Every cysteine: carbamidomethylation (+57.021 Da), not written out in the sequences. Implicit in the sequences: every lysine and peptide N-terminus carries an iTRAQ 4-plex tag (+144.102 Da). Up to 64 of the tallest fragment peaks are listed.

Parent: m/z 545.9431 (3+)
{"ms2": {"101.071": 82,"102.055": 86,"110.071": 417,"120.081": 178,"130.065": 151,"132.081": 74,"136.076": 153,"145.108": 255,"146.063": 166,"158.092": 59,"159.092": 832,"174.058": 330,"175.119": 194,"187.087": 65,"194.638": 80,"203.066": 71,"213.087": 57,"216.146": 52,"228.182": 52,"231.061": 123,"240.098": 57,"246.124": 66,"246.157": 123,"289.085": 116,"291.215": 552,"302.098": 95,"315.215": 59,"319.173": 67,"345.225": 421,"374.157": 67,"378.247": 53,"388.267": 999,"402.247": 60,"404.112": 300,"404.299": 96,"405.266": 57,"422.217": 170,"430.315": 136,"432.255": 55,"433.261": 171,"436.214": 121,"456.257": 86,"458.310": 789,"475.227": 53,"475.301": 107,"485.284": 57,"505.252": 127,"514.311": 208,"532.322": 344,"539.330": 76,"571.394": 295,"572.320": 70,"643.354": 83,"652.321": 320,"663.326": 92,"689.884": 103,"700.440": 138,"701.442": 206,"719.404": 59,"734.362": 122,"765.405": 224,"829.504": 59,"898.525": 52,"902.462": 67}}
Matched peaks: 175.119: y1 +R | 319.173: y3 +SG | 505.252: y4 +W | 652.321: y5 +F | 765.405: y6 +L | 902.462: y7 +H | 216.146: b1 +A | 315.215: b2 +V | 402.247: b3 +S | 663.326: b5 +TC | 734.362: b6 +A | 436.214: b7++ +H | 158.092: y1-NH3 | 485.284: b4-H2O | 110.071: immonium H | 120.081: immonium F | 159.092: immonium W | 145.108: tag ion
Proposed peptides:
1. AVSTCAHLFWSGR (confident, 99%)
Modified residues: only the fixed ones
Intensity explained: 30%
Bond coverage: 10 of 12
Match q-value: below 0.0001
Source protein: Vacuolar protein sorting-associated protein 35 (Vps35, Q9EQH3)
Position in protein: 669-681
Precursor neutral mass: 1634.807 Da
Order taken from the database: T4-C5, S11-G12

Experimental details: Species: Mus musculus. Enzymatic digestion was performed using trypsin. Tandem mass spectra were obtained on Q Exactive.